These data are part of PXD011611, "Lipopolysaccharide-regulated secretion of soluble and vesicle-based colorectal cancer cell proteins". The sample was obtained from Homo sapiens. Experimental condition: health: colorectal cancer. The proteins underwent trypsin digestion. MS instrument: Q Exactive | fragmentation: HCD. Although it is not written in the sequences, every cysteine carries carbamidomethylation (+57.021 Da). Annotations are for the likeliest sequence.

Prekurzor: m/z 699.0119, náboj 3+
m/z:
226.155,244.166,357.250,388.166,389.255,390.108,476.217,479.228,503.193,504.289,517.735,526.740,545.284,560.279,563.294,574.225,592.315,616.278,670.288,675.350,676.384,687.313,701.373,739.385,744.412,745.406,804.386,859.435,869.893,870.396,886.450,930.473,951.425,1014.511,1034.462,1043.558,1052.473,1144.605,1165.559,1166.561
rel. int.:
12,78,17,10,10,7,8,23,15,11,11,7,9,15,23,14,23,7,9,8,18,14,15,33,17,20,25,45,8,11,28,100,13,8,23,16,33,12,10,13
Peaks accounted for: y8 (930.473), y2 (244.166), y7 (859.435), b9 (1052.473), b7 (804.386), b9-H2O (1034.462), y6 (744.412), y3 (357.250), y9 (1043.558), internal DCNL (503.193), b8 (951.425), b10 iso1 (1166.561), y10 (1144.605), y2-H2O (226.155), b15++ iso1 (870.396), b9-H2O++ (517.735), internal CNL (388.166), b10 (1165.559), b3 (389.255), b6 (675.350), b8++ (476.217), b15++ (869.893), internal DCN (390.108), b9++ (526.740)
First choice: KFLDGNEM(+15.99)TLADCNLLPK - 0.99
Modified residues: oxidation on M8
Calculated monoisotopic mass: 2094.0126 Da
Precursor mass error: +0.6 ppm
Observed mass: 2094.014 Da